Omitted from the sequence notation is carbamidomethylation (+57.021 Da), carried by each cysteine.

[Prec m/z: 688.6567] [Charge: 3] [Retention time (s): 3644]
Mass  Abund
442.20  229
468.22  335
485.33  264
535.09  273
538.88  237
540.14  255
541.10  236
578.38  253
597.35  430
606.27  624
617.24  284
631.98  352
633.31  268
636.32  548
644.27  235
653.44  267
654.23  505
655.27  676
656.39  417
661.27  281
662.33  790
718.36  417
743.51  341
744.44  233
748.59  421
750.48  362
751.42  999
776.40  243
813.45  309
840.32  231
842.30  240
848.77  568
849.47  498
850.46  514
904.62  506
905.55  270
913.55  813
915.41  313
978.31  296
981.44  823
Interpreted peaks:
- y4, 617.24
- y5, 718.36
- y7++, 485.33
- y9++, 578.38
- y13++, 813.45
- y14++, 848.77
- y15++, 913.55
- y16+++, 655.27
Best candidate: THEAEIVEGENHTYCIR[Label:13C(6)], probability 99%
Elemental formula: C80[13C]6H132N26O31S | Monoisotopic mass: 2062.9474 Da | Mass error: +0.4 ppm | Intensity explained: 22% | Backbone bonds with an ion: 8 of 16 | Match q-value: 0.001 | Taxon: Homo sapiens | Order not fixed by the main ion series: E5-E8, G9-E10, N11-H12, Y14-R17

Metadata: The specimen is from Homo sapiens. SILAC-labelled (light/medium/heavy) RPE-1 cells lysed in NP40 buffer; GFP nanotrap immunoisolation; pooled beads eluted in LDS buffer; SDS-PAGE separation; LC-MS/MS on LTQ Orbitrap Velos. Sample conditions: strain: RPE-1; material: cell lysate; extract: GFP nanotrap immunoprecipitation; silac channels: GFP (light), GFP-SNX3 (medium), GFP-SNX12 (heavy). Digestion: trypsin. Precursors were fragmented using CID; instrument: LTQ Orbitrap Velos. Expect fragment mass errors of up to 0.5 m/z.